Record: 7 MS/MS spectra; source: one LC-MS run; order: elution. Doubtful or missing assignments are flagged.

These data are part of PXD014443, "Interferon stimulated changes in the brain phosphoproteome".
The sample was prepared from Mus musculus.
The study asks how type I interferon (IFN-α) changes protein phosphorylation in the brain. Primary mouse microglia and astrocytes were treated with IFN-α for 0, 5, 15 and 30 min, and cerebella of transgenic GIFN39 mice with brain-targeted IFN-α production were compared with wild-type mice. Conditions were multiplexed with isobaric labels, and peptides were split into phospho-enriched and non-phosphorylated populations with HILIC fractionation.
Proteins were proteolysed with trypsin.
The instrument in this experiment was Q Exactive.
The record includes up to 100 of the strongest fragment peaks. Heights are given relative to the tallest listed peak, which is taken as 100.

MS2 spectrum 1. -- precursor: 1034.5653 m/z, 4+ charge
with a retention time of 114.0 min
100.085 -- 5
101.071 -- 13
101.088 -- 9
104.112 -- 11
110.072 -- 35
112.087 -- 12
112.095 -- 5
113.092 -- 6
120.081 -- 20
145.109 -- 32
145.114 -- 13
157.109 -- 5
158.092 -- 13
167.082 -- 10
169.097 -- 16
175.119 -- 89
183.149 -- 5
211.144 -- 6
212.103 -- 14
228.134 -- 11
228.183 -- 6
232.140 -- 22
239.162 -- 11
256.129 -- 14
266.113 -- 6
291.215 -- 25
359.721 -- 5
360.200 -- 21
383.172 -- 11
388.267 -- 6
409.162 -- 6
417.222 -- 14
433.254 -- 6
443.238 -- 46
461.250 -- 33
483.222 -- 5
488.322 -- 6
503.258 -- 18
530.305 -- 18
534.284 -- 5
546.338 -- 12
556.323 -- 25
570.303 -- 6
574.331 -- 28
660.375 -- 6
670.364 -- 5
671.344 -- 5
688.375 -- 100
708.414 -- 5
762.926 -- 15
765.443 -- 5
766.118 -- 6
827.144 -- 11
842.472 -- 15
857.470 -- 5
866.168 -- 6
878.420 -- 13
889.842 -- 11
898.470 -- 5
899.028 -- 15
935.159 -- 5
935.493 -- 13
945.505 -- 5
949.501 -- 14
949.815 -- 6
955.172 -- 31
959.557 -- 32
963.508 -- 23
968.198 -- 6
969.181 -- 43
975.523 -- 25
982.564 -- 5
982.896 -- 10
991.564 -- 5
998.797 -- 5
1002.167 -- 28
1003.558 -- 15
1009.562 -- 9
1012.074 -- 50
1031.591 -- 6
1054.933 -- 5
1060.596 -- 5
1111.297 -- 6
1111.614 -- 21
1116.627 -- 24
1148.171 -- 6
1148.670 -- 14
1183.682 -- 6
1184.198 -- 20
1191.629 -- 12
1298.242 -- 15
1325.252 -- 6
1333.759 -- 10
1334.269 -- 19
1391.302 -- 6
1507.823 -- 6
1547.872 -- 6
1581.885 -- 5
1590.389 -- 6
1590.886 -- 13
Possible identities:
1) (itraq4)-SQTLNPASFS(ph)PLATQAK(itraq4)PEK(itraq4)PSTLQRPQETVIR isolated at M+2 [70%]
2) (itraq4)-SQTLNPAS(ph)FSPLATQAK(itraq4)PEK(itraq4)PSTLQRPQETVIR isolated at M+2 [25%]
Protein match: Afadin (Afdn, Q9QZQ1); Measured neutral mass: 4134.232 Da (M+2 peak)
Interpreted peaks (best match): imm Q at 101.07, imm R-17 at 112.09, imm F at 120.08, whole tag at 145.11, y1-18 at 157.11, y1-17 at 158.09, int. PA at 169.10, y1 at 175.12, int. PL-28 at 183.15, int. PL at 211.14, int. NP at 212.10, int. LN at 228.13, b1 at 232.14, int. PAS at 256.13, b2 at 360.20, a3 at 433.25, b3-18 at 443.24, b3 at 461.25, y4 at 488.32, a4 at 546.34, b4-18 at 556.32, b4 at 574.33, a5 at 660.38, b5-18 at 670.36, b5-17 at 671.34, b5 at 688.38, y13^2+ at 762.93, y7 at 842.47, y14^2+ at 899.03, y23^3+ at 959.56, y16-17^2+ at 1003.56, parent-98^4+ at 1009.56, y16^2+ at 1012.07, y17^2+ at 1148.17, y17^2+ isotope at 1148.67, y18^2+ at 1183.68, y20^2+ at 1298.24, y21-17^2+ at 1325.25, y21^2+ at 1333.76, y21^2+ isotope at 1334.27, y13-17 at 1507.82, y26-98^2+ at 1590.39, y26-98^2+ isotope at 1590.89

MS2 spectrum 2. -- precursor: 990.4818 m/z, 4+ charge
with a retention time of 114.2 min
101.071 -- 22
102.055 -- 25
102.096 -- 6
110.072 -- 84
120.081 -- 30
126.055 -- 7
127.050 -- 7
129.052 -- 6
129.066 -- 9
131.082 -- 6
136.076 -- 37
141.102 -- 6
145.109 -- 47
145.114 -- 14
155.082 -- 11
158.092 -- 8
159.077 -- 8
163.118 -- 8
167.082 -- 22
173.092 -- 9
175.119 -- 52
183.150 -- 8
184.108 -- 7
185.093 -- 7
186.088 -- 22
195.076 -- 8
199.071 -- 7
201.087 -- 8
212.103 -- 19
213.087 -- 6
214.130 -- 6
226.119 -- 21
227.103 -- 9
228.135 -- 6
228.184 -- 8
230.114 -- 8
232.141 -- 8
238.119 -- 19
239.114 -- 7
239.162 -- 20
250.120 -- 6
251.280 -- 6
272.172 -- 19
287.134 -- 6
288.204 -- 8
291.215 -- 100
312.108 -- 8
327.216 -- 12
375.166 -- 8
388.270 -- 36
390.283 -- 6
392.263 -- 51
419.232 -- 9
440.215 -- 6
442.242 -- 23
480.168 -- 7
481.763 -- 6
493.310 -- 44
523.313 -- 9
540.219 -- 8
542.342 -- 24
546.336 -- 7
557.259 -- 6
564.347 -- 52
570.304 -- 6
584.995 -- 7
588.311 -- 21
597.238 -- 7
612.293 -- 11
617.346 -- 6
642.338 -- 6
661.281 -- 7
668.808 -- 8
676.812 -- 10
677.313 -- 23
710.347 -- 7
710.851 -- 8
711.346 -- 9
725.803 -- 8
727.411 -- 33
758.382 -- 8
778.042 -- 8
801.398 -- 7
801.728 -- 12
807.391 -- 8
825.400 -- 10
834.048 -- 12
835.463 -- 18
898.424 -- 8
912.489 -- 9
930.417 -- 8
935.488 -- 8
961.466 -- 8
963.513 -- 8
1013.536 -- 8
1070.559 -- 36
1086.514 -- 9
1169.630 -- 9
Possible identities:
1) (itraq4)-S(ph)LDGASVSENHEIYMK(itraq4)DSVSAAEVGTGQYATTK(itraq4) isolated at M+1 [95%]
Calculated mass: 3956.8716 Da; Explained intensity: 57%; Backbone bonds with an ion: 14 of 32; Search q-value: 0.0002; Measured neutral mass: 3957.898 Da (M+1 peak); Residues the ladder does not order: L2-D3, A5-H11, I13-E23, G27-Q28
Interpreted peaks: imm Q at 101.07, imm E at 102.06, imm H at 110.07, int. GA at 129.07, int. AS-28 at 131.08, imm Y at 136.08, whole tag at 145.11, int. AT-18 at 155.08, int. GQ-28 at 158.09, int. AS at 159.08, int. AT at 173.09, int. GQ at 186.09, int. AE at 201.09, int. SAA-18 at 212.10, int. SAA at 230.11, int. TGQ at 287.13, y1 at 291.22, b1 at 312.11, b2-98 at 327.22, y2 at 392.26, y6-18^2+ at 419.23, b3-98 at 442.24, y3 at 493.31, b3 at 540.22, y4-18 at 546.34, y4 at 564.35, b5-98 at 570.30, b4 at 597.24, b11-98^2+ at 612.29, b11^2+ at 661.28, b12-98^2+ at 676.81, b12-98^2+ isotope at 677.31, b12^2+ at 725.80, y5 at 727.41, y7 at 912.49, b23^3+ at 930.42, y8 at 1013.54, y9 at 1070.56, b10-98 at 1086.51, y10 at 1169.63

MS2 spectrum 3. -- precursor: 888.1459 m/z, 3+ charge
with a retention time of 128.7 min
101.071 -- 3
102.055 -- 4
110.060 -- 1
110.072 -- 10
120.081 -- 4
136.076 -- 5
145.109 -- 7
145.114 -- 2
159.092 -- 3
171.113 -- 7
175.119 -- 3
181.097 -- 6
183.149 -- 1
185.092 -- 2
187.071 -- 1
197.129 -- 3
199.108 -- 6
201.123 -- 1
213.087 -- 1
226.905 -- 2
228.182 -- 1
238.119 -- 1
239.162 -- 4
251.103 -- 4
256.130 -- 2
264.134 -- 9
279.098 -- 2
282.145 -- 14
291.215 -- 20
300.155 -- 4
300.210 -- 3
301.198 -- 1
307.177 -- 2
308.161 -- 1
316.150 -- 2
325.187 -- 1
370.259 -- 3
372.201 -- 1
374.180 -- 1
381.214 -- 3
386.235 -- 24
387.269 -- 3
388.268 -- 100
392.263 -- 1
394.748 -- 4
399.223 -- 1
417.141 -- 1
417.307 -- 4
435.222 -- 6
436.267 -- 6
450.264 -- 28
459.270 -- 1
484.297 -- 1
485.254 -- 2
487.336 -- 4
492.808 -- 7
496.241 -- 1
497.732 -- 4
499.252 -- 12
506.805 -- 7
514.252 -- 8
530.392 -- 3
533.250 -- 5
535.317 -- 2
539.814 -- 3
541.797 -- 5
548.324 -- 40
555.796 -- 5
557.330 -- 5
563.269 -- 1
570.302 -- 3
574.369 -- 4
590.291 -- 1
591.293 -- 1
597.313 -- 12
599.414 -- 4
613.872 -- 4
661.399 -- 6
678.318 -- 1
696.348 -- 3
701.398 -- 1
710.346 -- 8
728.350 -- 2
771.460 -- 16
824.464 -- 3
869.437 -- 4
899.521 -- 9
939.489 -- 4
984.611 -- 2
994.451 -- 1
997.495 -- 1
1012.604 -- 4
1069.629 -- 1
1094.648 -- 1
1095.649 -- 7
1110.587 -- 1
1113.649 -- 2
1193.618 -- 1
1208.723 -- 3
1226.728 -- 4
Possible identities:
1) (itraq4)-K(itraq4)LS(ph)GDQITLPTTVDYSSVPK(itraq4) isolated at M+1 [99%]
Calculated mass: 2660.4039 Da; Explained intensity: 68%; Backbone bonds with an ion: 13 of 19; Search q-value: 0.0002; Protein match: Receptor-binding cancer antigen expressed on SiSo cells (Ebag9, Q9D0V7); Measured neutral mass: 2661.416 Da (M+1 peak); Residues the ladder does not order: S3-D5, T8-T11, T12-V13
Interpreted peaks: imm Q at 101.07, imm Y at 136.08, whole tag at 145.11, int. PT-28 at 171.11, int. PT-18 at 181.10, int. VP at 197.13, int. PT at 199.11, int. TV at 201.12, int. YS at 251.10, int. DY at 279.10, int. PTT-18 at 282.15, y1 at 291.22, int. PTT at 300.16, b3-98^2+ at 300.21, int. TVD at 316.15, y2-18 at 370.26, b5-98^2+ at 386.24, y2 at 388.27, int. PTTV at 399.22, b1 at 417.31, b5^2+ at 435.22, b6-98^2+ at 450.26, y3 at 487.34, b6^2+ at 499.25, b7-98^2+ at 506.81, int. PTTVD at 514.25, b2 at 530.39, b7^2+ at 555.80, b8-98^2+ at 557.33, y9^2+ at 570.30, y4 at 574.37, b8-18^2+ at 597.31, b3-98 at 599.41, b9-98^2+ at 613.87, y5 at 661.40, b5-98 at 771.46, y6 at 824.46, b5 at 869.44, b6-98 at 899.52, y7 at 939.49, b6 at 997.50, b7-98 at 1012.60, b7 at 1110.59, b8-98 at 1113.65, b8-18 at 1193.62, b9-98 at 1226.73

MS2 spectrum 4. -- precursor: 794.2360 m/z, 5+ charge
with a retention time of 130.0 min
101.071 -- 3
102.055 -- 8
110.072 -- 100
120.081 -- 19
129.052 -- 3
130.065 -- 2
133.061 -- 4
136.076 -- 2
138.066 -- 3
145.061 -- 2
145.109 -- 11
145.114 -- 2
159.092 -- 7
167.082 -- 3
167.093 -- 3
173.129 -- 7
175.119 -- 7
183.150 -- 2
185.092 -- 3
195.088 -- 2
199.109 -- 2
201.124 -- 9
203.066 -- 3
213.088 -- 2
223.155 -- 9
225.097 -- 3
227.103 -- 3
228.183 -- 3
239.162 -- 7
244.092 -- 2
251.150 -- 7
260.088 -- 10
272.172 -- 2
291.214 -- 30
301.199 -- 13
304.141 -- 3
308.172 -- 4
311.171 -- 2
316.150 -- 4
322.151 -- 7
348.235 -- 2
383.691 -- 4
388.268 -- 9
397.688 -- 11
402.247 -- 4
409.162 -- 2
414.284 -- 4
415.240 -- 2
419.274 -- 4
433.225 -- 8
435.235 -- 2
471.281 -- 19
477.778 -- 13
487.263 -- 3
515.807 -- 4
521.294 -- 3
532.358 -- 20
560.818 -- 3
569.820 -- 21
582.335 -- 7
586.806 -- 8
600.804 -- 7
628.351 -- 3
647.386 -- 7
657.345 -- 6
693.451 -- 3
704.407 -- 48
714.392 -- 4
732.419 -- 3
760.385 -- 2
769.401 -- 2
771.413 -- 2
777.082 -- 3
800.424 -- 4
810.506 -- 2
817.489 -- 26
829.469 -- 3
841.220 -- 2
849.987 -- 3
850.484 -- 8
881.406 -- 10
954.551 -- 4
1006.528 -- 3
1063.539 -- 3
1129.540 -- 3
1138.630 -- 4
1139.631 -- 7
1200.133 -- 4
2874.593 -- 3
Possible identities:
1) (itraq4)-RTS(ph)PQVLGHILK(itraq4)PGTTESGALSLDPSHIGDLQK(itraq4) isolated at M+2 [85%]
2) (itraq4)-RT(ph)SPQVLGHILK(itraq4)PGTTESGALSLDPSHIGDLQK(itraq4) isolated at M+2 [10%]
Calculated mass: 3964.1149 Da; Explained intensity: 69%; Backbone bonds with an ion: 16 of 32; Protein match: FMR1-interacting protein NUFIP2 (Nufip2, Q5F2E7); Measured neutral mass: 3966.144 Da (M+2 peak); Residues the ladder does not order: R1-Q5, V6-L7, L11-K12, P13-A20, L21-D24
Interpreted peaks (best match): imm Q at 101.07, imm E at 102.06, imm H at 110.07, int. SG at 145.06, whole tag at 145.11, int. PS-18 at 167.08, int. GH-28 at 167.09, int. LS-28 at 173.13, int. PS at 185.09, int. GH at 195.09, int. LS at 201.12, int. DP at 213.09, int. HI-28 at 223.16, int. SH at 225.10, int. HI at 251.15, y1 at 291.21, int. PSH-18 at 304.14, int. LGH at 308.17, int. SLD at 316.15, int. PSH at 322.15, b5^2+ at 397.69, y2-17 at 402.25, y2 at 419.27, int. PSHI at 435.24, b3-98 at 471.28, y7^2+ at 477.78, y8^2+ at 521.29, y3 at 532.36, y9-18^2+ at 560.82, y9^2+ at 569.82, b9^2+ at 600.80, y4 at 647.39, b10^2+ at 657.35, y5 at 704.41, b20^3+ at 800.42, y6 at 817.49, b12^2+ at 849.99, b12^2+ isotope at 850.48, y7 at 954.55, b7 at 1006.53, b8 at 1063.54, y9 at 1138.63, y9 isotope at 1139.63, b20^2+ at 1200.13

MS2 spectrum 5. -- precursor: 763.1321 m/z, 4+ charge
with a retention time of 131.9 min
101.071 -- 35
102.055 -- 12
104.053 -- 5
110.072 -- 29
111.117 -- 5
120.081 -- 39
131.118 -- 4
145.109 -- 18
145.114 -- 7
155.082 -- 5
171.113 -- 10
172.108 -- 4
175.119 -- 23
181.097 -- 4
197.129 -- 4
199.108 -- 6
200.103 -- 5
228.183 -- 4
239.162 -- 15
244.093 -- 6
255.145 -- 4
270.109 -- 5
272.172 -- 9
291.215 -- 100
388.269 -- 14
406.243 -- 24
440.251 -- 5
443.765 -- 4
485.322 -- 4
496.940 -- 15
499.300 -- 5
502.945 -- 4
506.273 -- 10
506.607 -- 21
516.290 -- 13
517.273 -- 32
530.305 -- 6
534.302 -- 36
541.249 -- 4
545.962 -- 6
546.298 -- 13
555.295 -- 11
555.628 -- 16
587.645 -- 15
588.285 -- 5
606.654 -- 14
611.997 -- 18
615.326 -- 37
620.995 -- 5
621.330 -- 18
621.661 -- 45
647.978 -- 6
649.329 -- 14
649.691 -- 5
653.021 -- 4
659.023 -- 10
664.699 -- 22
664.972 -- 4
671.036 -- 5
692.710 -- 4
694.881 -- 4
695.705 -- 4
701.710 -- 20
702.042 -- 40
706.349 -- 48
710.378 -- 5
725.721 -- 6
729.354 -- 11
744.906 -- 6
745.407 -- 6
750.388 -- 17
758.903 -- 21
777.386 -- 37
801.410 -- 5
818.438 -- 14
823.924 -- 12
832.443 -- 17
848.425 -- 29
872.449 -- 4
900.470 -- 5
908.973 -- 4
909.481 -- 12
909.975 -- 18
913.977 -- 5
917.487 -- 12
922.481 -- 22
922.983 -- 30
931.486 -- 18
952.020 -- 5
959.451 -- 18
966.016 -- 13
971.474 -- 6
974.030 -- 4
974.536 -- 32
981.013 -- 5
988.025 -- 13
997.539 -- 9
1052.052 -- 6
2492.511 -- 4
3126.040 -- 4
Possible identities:
1) (itraq4)-ASNLLSRFS(ph)REEFPTLQAAGDQDK(itraq4) isolated at M+1 [65%]
2) (itraq4)-ASNLLS(ph)RFSREEFPTLQAAGDQDK(itraq4) isolated at M+1 [30%]
Protein match: Protein PRRC2A (Prrc2a, Q7TSC1); Measured neutral mass: 3048.499 Da (M+1 peak)
Interpreted peaks (best match): imm Q at 101.07, imm E at 102.06, imm F at 120.08, whole tag at 145.11, int. AAG at 200.10, int. AGD at 244.09, y1 at 291.22, y2 at 406.24, int. PTLQ at 440.25, b7^2+ at 443.77, y3-18 at 516.29, y3-17 at 517.27, b4 at 530.31, y3 at 534.30, y4 at 649.33, y5 at 706.35, b12-98^2+ at 758.90, y6 at 777.39, b13-98^2+ at 832.44, y7 at 848.43, b15-98^2+ at 931.49, y8-17 at 959.45, b15-18^2+ at 971.47, b16-98^2+ at 988.03, b17-98^2+ at 1052.05

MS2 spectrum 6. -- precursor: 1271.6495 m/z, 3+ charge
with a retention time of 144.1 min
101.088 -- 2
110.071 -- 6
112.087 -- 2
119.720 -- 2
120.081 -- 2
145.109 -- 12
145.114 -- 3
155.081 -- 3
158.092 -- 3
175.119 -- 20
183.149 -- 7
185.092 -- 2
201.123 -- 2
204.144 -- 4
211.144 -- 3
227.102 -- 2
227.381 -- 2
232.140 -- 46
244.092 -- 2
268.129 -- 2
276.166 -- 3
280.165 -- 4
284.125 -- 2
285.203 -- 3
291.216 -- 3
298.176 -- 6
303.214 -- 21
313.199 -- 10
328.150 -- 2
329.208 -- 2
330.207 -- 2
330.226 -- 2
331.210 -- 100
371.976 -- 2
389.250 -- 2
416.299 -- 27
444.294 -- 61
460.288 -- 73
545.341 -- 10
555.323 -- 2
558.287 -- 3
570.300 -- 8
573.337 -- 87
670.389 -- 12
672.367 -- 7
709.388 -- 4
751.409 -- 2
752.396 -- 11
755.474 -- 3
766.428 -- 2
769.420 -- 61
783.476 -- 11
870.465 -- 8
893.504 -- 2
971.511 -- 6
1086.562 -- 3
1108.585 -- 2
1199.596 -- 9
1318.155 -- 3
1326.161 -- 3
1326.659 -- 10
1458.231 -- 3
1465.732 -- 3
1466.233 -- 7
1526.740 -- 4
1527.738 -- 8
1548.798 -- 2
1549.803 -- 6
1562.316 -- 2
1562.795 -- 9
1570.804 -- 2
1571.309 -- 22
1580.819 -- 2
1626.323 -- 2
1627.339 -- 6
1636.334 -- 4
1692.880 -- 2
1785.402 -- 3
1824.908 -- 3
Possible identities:
1) (itraq4)-SVIEPLPVT(ph)PTRDVATSPISPTENNTTPPDALTR isolated at M+2 [55%]
2) (itraq4)-SVIEPLPVT(ph)PTRDVATSPISPTENN(deam)TTPPDALTR isolated at M+1 [20%]
3) (itraq4)-SVIEPLPVTPTRDVATSPIS(ph)PTENNTTPPDALTR isolated at M+2 [5%]
4) (itraq4)-SVIEPLPVT(ph)PTRDVATSPISPTEN(deam)NTTPPDALTR isolated at M+1 [5%]
Protein match: Serine/threonine-protein kinase PAK 1 (Pak1, O88643); Measured neutral mass: 3811.927 Da (M+2 peak)
Interpreted peaks (best match): imm R-17 at 112.09, whole tag at 145.11, y1-17 at 158.09, y1 at 175.12, int. PL-28 at 183.15, int. SP at 185.09, int. IS at 201.12, a1 at 204.14, int. PL at 211.14, int. EP at 227.10, b1 at 232.14, int. EN at 244.09, y2 at 276.17, int. SPI-18 at 280.17, int. PDA at 284.13, int. SPI at 298.18, a2 at 303.21, b2-18 at 313.20, int. PTE at 328.15, b2 at 331.21, y3 at 389.25, a3 at 416.30, b3 at 444.29, y4 at 460.29, a4 at 545.34, b4-18 at 555.32, y5-17 at 558.29, b4 at 573.34, b5 at 670.39, y6 at 672.37, y7-18 at 751.41, y7-17 at 752.40, a6 at 755.47, b13-98^2+ at 766.43, y7 at 769.42, b6 at 783.48, y8 at 870.47, y9 at 971.51, y11 at 1199.60, y25^2+ at 1326.16, y25^2+ isotope at 1326.66, y14 at 1526.74, y14 isotope at 1527.74, y30-98^2+ at 1570.80, y30-98^2+ isotope at 1571.31, b30-98^2+ at 1627.34

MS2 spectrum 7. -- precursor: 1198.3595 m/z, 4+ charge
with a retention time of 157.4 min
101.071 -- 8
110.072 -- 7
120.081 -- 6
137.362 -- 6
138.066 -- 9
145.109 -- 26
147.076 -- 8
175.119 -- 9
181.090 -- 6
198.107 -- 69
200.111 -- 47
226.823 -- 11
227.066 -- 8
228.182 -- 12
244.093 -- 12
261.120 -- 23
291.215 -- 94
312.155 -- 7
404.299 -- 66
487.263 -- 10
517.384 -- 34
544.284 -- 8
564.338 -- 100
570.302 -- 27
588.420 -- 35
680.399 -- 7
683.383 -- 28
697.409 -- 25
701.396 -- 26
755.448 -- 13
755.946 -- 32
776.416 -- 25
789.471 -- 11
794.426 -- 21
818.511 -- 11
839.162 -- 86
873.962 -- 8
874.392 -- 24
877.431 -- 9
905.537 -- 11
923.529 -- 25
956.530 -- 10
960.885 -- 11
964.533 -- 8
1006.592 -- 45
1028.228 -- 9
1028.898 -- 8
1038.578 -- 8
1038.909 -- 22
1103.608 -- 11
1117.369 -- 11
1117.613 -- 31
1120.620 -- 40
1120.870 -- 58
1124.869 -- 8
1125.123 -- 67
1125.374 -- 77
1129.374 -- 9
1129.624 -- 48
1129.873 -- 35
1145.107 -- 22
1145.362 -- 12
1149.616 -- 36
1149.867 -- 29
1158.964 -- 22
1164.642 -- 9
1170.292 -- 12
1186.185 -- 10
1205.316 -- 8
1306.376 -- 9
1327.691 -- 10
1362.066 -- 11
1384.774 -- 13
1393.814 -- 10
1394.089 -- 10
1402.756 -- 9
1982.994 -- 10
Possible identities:
1) (itraq4)-RPPS(ph)PDVIVLSDSEQPS(ph)S(ph)PRVNGLTTVALK(itraq4)DTSTEALLK(itraq4) [20%]
2) (itraq4)-RPPS(ph)PDVIVLSDSEQPSS(ph)PRVNGLT(ph)TVALK(itraq4)DTSTEALLK(itraq4) [15%]
3) (itraq4)-RPPS(ph)PDVIVLSDSEQPSS(ph)PRVNGLTT(ph)VALK(itraq4)DTSTEALLK(itraq4) [15%]
4) (itraq4)-RPPS(ph)PDVIVLS(ph)DSEQPSS(ph)PRVNGLTTVALK(itraq4)DTSTEALLK(itraq4) [5%]
Measured neutral mass: 4789.409 Da
Interpreted peaks (best match): imm Q at 101.07, whole tag at 145.11, y1 at 291.22, int. PDV at 312.16, y2 at 404.30, y3 at 517.38, b4-98 at 564.34, y4 at 588.42, y10^2+ at 697.41, b6-98 at 776.42, y12^2+ at 789.47, y6 at 818.51, y21^3+ at 839.16, b15-98^2+ at 873.96, b6 at 874.39, y7 at 905.54, y8 at 1006.59, y9-18 at 1103.61, y10 at 1393.81